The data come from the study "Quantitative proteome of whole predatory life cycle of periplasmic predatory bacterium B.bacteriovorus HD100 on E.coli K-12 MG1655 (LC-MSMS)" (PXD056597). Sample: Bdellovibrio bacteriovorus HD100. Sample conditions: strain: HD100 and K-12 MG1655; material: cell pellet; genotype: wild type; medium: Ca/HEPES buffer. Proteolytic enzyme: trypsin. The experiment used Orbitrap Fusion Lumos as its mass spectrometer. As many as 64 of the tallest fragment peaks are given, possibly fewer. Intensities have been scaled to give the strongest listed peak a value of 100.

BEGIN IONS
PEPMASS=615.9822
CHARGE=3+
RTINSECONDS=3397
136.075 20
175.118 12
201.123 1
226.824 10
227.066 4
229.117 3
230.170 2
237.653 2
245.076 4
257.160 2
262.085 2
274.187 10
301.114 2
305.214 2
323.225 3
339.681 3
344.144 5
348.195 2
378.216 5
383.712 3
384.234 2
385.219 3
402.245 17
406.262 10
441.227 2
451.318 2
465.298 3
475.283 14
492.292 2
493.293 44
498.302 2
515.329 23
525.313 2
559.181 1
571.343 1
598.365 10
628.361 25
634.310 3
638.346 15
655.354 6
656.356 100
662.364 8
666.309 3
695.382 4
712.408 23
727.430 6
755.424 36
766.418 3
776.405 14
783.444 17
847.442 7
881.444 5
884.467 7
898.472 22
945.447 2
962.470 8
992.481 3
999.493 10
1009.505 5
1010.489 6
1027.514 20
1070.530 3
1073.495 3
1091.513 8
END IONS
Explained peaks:
y1+ +R 175.12
y2+ +V 274.19
y3+ +Q 402.25
y4+ +L 515.33
y5+ +M[Oxidation] 662.36
y6+ +N 776.41
y7+ +A 847.44
y8+ +D 962.47
y9+ +E 1091.51
b1+ +[TMTpro]-T 406.26
b2+ +S 493.29
b3+ +Y 656.36
b4+ +V 755.42
b5+ +E 884.47
b6+ +D 999.49
b7+ +A 1070.53
y2-NH3+ 257.16
y3-H2O+ 384.23
y3-NH3+ 385.22
y4-NH3+ 498.30
y5-CH4SO+ 598.37
y6-CH4SO+ 712.41
y7-CH4SO+ 783.44
y8-CH4SO+ 898.47
y8-NH3+ 945.45
y9-CH4SO+ 1027.51
y9-H2O+ 1073.50
b2-H2O+ 475.28
b3-H2O+ 638.35
a2+ 465.30
a3+ 628.36
a4+ 727.43
internal-VE-CO 201.12
internal-ED-H2O 227.07
internal-VE 229.12
internal-ED 245.08
internal-NM[Oxidation] 262.09
internal-DAN 301.11
internal-VED 344.14
imm Y 136.08
tag ion 305.21
Putative peptide: [TMTpro]-TSYVEDANM[Oxidation]LQVR, probability 99%
Mods: a TMTpro tag on the N-terminus and oxidation on M9
Monoisotopic mass: 1844.9263 Da
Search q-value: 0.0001
Order not fixed by the main ion series: none